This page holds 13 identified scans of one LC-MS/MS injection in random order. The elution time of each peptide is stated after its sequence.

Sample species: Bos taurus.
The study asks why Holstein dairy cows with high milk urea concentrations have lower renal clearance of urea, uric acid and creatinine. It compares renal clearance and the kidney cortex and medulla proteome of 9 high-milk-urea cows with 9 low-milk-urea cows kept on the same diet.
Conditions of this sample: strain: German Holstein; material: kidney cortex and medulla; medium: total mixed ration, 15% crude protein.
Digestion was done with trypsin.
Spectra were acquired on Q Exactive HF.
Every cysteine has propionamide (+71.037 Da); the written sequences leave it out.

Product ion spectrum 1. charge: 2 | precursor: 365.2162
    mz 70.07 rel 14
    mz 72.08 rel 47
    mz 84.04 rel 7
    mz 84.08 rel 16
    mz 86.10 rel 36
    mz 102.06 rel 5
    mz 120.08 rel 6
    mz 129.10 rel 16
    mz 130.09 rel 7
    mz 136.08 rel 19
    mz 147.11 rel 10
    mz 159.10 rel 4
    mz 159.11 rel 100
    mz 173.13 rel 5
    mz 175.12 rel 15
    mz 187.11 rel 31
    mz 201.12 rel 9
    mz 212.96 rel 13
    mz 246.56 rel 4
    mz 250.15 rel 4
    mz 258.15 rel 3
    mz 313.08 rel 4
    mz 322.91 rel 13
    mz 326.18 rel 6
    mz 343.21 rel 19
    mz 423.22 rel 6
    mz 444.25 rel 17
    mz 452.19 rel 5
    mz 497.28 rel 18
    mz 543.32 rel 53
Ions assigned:
imm P 70.07
imm V 72.08
a2 159.11
internal VT-CO 173.13
y1 175.12
b2 187.11
internal VT 201.12
y3-NH3 326.18
y3 343.21
y4 444.25
y5 543.32
First choice: SVVTPAR (0.90)
Retention time: 18.1 min

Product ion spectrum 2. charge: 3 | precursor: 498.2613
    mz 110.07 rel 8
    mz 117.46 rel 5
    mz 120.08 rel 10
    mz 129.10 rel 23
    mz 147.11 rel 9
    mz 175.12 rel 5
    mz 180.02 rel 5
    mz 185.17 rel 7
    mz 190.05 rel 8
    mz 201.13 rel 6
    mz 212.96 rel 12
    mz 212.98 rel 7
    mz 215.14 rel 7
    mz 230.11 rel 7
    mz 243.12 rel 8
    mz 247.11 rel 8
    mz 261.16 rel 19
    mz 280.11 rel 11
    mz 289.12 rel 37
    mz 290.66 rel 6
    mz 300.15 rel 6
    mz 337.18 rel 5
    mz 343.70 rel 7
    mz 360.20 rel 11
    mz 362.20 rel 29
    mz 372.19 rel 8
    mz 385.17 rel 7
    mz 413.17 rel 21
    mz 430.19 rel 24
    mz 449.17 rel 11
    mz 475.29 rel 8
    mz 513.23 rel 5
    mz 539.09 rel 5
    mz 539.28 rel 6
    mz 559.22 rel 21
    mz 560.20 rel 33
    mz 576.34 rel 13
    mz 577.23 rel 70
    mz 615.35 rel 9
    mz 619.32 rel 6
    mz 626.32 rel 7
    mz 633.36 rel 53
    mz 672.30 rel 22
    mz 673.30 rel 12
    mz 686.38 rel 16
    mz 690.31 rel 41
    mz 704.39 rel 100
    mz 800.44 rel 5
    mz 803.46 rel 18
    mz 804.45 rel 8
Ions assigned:
y1-H2O 129.10
y1 147.11
internal TL 215.14
internal AGT 230.11
internal VM[Oxidation] 247.11
y2 261.16
y7-H2O^2+ 343.70
internal VM[Oxidation]I 360.20
y3 362.20
b4-NH3 413.17
b4 430.19
internal SDVM[Oxidation] 449.17
y4 475.29
b5-CH4SO 513.23
b5-H2O 559.22
b5-NH3 560.20
y5 576.34
b5 577.23
y6-H2O 615.35
b6-CH4SO 626.32
y6 633.36
b6-H2O 672.30
y7-H2O 686.38
b6 690.31
y7 704.39
y8 803.46
First choice: QSDVM[Oxidation]IVAGTLTNK (0.99)
Retention time: 55.7 min

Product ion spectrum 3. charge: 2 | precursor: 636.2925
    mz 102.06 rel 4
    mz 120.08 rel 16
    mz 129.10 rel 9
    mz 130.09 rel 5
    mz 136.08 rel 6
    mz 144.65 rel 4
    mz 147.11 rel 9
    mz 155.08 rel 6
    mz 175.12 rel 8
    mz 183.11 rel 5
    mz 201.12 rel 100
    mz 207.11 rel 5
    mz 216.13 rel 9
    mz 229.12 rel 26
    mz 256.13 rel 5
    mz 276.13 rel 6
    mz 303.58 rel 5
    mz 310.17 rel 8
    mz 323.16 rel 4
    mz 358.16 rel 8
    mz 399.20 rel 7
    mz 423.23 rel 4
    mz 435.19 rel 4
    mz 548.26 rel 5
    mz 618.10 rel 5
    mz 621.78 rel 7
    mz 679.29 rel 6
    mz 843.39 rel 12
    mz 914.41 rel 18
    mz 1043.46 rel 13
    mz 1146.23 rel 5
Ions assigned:
imm E 102.06
imm F 120.08
y1-H2O 129.10
y1-NH3 130.09
imm Y 136.08
y1 147.11
a2 201.12
b2 229.12
internal FQ 276.13
y2 310.17
b3 358.16
y5-NH3 679.29
y6 843.39
y7 914.41
y8 1043.46
First choice: DIEAFQEEYK (0.99)
Retention time: 52.4 min

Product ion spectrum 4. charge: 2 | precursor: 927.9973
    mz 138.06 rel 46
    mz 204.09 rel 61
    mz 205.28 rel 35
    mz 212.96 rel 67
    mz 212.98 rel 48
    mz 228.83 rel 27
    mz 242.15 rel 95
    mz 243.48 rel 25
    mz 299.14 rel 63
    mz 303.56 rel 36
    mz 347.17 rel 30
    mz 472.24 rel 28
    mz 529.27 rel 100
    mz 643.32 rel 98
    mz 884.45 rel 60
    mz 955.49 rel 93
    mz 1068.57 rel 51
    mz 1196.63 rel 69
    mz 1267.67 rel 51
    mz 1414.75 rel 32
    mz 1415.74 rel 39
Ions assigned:
b2 242.15
internal AQF 347.17
y4 529.27
y5 643.32
y7 884.45
y8 955.49
y9 1068.57
y10 1196.63
y11 1267.67
y12 1414.75
First choice: IQAQFAQLAQLNPQER (0.99)
Retention time: 70.0 min

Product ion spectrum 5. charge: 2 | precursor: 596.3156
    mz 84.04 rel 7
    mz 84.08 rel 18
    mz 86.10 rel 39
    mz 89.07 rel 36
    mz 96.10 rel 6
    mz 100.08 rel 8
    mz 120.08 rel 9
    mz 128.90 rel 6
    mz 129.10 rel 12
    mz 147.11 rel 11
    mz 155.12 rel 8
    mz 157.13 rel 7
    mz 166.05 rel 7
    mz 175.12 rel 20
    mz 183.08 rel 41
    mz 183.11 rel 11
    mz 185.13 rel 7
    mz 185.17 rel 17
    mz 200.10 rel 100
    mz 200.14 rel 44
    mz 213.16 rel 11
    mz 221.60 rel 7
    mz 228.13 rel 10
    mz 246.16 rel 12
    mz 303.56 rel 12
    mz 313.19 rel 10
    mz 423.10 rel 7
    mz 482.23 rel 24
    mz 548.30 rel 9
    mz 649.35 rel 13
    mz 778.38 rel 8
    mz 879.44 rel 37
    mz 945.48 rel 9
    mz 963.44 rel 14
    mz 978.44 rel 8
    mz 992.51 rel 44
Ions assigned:
imm E-H2O 84.04
imm K-NH3 84.08
imm L/I 86.10
y1-H2O 129.10
y1 147.11
b2-NH3 183.08
b2 200.10
b3 313.19
y5 548.30
y6 649.35
y8 879.44
y9 992.51
First choice: AQLTETNSSIK (0.99)
Retention time: 27.0 min

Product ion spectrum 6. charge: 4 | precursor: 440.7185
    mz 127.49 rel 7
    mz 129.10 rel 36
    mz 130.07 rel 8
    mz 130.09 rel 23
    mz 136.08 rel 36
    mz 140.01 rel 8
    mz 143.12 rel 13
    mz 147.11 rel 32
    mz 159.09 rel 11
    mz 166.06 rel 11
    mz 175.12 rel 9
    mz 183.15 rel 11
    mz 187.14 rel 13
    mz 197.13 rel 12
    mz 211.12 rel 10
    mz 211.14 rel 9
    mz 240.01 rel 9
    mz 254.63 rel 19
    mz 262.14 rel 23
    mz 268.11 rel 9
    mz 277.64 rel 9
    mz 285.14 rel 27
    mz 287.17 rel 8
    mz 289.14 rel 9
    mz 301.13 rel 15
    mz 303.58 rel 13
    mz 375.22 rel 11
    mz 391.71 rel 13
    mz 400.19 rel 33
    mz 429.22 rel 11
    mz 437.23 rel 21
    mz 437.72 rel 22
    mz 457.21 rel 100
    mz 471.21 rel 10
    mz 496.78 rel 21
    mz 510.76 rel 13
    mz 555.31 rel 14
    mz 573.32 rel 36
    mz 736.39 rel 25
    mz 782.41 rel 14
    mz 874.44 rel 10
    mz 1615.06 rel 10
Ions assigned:
y1-H2O 129.10
y1-NH3 130.09
imm Y 136.08
y1 147.11
imm W 159.09
b2-NH3 211.12
y2 262.14
b6^2+ 277.64
internal FH 285.14
y5^2+ 287.17
internal HY 301.13
y3 375.22
b4 400.19
a5 429.22
y7^2+ 437.23
y7^2+ iso1 437.72
b5 457.21
internal WFH 471.21
y8^2+ 510.76
y5-H2O 555.31
y5 573.32
y6 736.39
First choice: ARGDGPWFHYPTIDK (0.99)
Retention time: 85.8 min

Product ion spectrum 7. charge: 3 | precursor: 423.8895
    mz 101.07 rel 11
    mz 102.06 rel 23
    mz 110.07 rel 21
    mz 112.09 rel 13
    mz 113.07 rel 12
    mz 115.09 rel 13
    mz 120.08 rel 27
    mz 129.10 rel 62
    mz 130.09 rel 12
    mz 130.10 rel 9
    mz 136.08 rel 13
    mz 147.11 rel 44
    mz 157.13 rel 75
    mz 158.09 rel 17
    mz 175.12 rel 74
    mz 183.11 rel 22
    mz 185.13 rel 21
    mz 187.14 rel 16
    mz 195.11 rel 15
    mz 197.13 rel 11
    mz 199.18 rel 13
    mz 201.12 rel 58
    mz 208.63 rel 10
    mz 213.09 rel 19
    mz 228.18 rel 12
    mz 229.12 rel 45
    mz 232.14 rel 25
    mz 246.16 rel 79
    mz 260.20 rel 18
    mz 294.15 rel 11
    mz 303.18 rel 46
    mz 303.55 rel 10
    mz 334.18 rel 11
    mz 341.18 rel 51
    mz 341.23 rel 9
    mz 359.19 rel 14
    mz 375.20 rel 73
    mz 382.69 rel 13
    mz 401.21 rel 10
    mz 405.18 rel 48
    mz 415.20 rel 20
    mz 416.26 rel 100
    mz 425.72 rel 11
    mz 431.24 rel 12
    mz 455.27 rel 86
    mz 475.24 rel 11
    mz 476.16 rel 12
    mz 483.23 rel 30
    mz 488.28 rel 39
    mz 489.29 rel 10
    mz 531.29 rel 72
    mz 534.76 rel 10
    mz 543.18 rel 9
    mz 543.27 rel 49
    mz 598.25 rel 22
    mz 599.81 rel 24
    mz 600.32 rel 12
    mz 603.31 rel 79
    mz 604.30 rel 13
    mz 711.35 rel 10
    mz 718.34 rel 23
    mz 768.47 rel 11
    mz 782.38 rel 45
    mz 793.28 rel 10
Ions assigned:
imm E 102.06
imm R-NH3 112.09
a2 157.13
y1-NH3 158.09
y1 175.12
b2 185.13
internal DL-CO 201.12
internal PD 213.09
internal DL 229.12
y2 246.16
b6^2+ 334.18
b3 341.23
y3 375.20
b7-H2O^2+ 382.69
b4 455.27
internal RNPD 483.23
y4 488.28
y9-NH3^2+ 534.76
y9^2+ 543.27
y10^2+ 599.81
y5 603.31
y6 718.34
b7 782.38
First choice: AIRNPDDLEAR (0.99)
Retention time: 30.6 min

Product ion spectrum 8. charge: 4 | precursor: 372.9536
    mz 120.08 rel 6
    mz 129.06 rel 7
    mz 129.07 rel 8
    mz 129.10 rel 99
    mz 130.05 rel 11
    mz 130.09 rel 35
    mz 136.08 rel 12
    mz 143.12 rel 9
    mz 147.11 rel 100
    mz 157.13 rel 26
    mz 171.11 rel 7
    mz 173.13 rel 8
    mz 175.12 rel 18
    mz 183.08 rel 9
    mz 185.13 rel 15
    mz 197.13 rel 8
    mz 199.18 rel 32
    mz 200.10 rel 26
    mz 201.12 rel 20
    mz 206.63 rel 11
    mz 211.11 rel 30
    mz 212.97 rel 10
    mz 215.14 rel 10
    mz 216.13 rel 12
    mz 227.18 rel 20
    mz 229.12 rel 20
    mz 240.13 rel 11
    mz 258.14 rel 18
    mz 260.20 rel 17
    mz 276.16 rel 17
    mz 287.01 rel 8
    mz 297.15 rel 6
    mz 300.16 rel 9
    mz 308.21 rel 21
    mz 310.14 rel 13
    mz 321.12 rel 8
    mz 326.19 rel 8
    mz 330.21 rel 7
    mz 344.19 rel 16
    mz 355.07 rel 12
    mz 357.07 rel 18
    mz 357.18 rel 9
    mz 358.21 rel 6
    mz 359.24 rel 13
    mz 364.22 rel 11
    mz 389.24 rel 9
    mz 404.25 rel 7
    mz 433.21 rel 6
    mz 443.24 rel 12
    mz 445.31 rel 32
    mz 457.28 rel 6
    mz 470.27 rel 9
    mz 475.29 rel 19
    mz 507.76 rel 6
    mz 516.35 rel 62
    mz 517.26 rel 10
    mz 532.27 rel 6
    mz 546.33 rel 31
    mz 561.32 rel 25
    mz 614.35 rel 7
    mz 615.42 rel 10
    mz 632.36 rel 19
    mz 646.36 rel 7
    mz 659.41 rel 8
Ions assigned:
y1-H2O 129.10
y1-NH3 130.09
y1 147.11
b2 216.13
y2-H2O 258.14
y2 276.16
internal DIA 300.16
b3-H2O 326.19
y6^2+ 330.21
b3 344.19
y3 404.25
y8-H2O^2+ 443.24
b4 457.28
y4 475.29
b9^2+ 507.76
y5 546.33
y6 659.41
First choice: SKQLEEDIAAKEK (0.99)
Retention time: 26.8 min

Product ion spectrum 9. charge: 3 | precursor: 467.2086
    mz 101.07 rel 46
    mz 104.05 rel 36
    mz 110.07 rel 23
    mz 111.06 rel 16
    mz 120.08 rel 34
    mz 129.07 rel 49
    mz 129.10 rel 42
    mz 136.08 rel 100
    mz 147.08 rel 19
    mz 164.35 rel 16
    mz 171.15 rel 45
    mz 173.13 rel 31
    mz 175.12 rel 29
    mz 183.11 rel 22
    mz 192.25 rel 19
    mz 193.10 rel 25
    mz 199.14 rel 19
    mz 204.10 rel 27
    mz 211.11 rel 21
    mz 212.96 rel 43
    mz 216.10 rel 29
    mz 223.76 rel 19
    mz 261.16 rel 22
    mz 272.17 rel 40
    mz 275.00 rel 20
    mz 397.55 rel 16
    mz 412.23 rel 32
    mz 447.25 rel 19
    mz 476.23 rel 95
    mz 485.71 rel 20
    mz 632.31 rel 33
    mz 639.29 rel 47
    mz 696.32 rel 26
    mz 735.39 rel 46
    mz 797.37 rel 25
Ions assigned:
a2 101.07
imm M 104.05
b2 129.07
imm Y 136.08
y1 175.12
b3 216.10
y2 272.17
y4-CH4SO 412.23
y4 476.23
y6-CH4SO 632.31
y5 639.29
y6 696.32
y7 797.37
First choice: GASQAGMTGYGM[Oxidation]PR (0.99)
Retention time: 28.1 min

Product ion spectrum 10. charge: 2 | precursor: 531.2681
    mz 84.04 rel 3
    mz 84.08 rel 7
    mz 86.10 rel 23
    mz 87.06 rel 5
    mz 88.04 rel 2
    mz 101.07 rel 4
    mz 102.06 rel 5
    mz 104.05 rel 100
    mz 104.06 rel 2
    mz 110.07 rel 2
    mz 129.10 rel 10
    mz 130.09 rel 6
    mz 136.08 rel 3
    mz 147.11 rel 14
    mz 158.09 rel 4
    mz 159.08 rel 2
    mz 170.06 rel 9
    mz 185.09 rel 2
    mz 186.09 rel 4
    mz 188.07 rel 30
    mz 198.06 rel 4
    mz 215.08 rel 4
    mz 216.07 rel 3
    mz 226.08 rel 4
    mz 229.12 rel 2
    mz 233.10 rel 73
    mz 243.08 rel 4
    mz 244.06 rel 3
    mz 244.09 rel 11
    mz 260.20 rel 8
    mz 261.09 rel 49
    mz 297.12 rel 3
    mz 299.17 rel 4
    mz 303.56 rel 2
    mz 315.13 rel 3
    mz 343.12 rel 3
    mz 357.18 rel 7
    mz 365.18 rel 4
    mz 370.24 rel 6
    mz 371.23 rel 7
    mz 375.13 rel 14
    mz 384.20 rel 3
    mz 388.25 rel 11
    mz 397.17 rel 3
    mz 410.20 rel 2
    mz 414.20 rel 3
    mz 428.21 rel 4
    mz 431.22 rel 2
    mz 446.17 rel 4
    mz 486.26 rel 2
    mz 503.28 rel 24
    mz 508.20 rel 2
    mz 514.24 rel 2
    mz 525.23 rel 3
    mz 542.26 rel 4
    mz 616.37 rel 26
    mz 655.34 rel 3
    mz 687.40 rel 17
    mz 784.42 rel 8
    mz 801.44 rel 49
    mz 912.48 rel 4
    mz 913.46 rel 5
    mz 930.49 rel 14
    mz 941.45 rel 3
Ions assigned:
imm E-H2O 84.04
imm K-NH3 84.08
imm L/I 86.10
imm N 87.06
imm D 88.04
imm Q 101.07
imm E 102.06
imm M 104.05
y1-H2O 129.10
y1-NH3 130.09
y1 147.11
internal NA-CO 158.09
internal NA 186.09
internal EN-H2O 226.08
internal LD 229.12
a2 233.10
b2-H2O 243.08
internal EN 244.09
y2 260.20
b2 261.09
internal ENA-H2O 297.12
internal NAL 299.17
internal ENA 315.13
internal LDQ 357.18
y3-H2O 370.24
y3-NH3 371.23
b3 375.13
y3 388.25
internal NALD 414.20
internal ENAL 428.21
b4 446.17
y4-NH3 486.26
y4 503.28
y5 616.37
y6 687.40
y7-NH3 784.42
y7 801.44
y8-H2O 912.48
y8-NH3 913.46
y8 930.49
First choice: MENALDQLK (0.99)
Retention time: 47.9 min

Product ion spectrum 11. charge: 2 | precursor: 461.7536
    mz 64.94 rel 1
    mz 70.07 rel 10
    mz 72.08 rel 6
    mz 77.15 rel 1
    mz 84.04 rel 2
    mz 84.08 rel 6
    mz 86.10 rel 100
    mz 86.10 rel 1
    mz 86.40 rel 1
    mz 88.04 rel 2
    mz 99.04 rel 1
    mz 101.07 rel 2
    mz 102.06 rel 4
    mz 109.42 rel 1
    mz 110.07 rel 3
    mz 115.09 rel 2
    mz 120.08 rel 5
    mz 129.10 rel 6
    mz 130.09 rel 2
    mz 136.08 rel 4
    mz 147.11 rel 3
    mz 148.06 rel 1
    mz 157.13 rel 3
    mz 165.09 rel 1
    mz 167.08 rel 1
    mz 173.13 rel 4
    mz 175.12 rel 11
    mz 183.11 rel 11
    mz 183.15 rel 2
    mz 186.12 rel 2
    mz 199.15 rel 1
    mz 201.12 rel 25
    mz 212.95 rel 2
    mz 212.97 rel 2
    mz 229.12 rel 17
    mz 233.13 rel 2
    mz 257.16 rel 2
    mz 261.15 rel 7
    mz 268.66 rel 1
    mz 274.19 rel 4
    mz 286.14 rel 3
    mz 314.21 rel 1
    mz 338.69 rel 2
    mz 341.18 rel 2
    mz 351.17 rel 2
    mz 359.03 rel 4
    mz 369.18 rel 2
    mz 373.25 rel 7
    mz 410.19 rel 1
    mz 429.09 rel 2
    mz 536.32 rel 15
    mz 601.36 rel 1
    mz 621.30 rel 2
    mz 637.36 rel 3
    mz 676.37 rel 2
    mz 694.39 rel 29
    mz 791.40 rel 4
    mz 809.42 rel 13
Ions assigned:
imm V 72.08
imm L/I 86.10
imm D 88.04
imm Y 136.08
y1 175.12
internal VV 199.15
a2 201.12
b2 229.12
y2-NH3 257.16
y4^2+ 268.66
y2 274.19
b3 286.14
y6-H2O^2+ 338.69
b4-H2O 369.18
y3 373.25
y4 536.32
y5 637.36
y6-H2O 676.37
y6 694.39
y7-H2O 791.40
y7 809.42
First choice: LDGTYVVR (0.99)
Retention time: 37.3 min

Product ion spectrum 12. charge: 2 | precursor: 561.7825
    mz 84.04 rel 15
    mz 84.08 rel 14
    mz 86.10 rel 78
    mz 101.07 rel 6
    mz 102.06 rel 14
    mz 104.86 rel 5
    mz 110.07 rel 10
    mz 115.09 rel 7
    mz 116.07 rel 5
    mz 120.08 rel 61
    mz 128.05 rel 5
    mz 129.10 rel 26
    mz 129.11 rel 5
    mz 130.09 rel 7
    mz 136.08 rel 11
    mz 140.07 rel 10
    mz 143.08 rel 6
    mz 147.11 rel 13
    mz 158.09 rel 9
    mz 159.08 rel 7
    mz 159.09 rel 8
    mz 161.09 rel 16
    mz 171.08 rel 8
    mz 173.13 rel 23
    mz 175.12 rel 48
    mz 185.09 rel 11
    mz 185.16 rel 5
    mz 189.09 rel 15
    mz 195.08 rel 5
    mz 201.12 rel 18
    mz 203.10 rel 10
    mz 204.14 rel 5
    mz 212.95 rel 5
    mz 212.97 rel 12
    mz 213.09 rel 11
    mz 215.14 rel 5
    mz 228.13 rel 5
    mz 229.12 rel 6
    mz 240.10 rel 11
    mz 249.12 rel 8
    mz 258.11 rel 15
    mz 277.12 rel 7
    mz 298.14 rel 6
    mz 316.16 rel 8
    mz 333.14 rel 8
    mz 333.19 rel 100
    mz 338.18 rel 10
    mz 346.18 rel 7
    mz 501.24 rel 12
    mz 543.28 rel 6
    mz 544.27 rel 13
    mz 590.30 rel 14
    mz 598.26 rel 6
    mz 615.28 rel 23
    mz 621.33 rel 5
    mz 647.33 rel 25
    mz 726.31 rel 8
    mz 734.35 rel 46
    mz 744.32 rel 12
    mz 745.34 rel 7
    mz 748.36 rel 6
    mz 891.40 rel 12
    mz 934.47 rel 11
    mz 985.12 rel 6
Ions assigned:
imm L/I 86.10
imm F 120.08
imm R 129.11
y1-NH3 158.09
a2 161.09
b2-H2O 171.08
y1 175.12
b2 189.09
b3-H2O 258.11
y3 346.18
y5 590.30
y6 647.33
y7 734.35
y9 934.47
First choice: TSSISGPFGNR (0.99)
Retention time: 42.4 min

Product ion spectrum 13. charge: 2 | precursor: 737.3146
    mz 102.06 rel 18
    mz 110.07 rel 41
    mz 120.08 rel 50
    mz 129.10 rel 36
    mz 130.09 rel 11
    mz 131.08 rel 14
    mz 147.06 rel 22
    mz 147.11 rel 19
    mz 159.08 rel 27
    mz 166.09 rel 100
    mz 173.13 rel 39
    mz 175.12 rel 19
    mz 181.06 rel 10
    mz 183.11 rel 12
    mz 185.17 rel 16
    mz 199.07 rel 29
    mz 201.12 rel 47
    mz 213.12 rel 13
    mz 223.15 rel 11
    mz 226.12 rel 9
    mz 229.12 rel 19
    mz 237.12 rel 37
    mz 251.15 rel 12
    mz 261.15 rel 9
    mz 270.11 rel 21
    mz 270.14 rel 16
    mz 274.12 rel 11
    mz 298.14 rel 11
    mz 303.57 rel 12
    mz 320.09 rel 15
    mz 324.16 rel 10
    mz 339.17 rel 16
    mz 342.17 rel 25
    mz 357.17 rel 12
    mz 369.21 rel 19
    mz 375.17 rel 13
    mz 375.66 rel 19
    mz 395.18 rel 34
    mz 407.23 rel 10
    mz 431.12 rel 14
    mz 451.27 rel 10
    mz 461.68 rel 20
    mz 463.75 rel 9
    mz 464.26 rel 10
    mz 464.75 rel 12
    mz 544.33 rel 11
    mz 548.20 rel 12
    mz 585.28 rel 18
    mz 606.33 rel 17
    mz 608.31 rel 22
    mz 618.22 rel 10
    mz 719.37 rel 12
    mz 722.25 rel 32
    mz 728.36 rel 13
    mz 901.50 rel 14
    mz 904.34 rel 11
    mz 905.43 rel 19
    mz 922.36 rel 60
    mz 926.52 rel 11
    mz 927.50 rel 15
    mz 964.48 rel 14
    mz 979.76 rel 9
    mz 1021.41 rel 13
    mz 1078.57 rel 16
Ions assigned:
imm E 102.06
imm F 120.08
y1 166.09
a2 173.13
b2-H2O 183.11
b2 201.12
y2 237.12
internal M[Oxidation]GD 320.09
y3 324.16
b3 375.17
b8-H2O 904.34
b8 922.36
First choice: TVCVEM[Oxidation]GDVESAF (0.99)
Retention time: 59.2 min